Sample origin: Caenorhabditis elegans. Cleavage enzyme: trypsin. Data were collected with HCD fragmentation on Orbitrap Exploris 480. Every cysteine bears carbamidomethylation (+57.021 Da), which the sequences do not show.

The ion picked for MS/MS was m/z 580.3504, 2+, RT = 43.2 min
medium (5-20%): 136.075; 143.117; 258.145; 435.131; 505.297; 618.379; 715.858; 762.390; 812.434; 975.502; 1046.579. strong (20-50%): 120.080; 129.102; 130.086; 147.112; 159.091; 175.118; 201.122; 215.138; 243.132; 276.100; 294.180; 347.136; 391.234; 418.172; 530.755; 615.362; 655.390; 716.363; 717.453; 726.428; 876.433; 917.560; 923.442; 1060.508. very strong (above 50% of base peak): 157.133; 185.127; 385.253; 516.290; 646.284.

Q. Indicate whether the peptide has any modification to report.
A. None to report.

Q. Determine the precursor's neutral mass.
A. Result 1158.686 Da; calc: (m/z − 1.00728) × 2.

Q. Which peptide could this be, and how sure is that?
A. IETVVLSITGK (0.99)

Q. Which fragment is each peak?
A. 129.102 y1-18; 130.086 y1-17; 147.112 y1; 215.138 a2; 243.132 b2; 505.297 y5; 618.379 y6; 655.390 b6; 717.453 y7; 917.560 y9

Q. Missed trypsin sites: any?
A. No.

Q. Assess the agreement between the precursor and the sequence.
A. From the calculated m/z, 580.3503, an error of +0.2 ppm follows.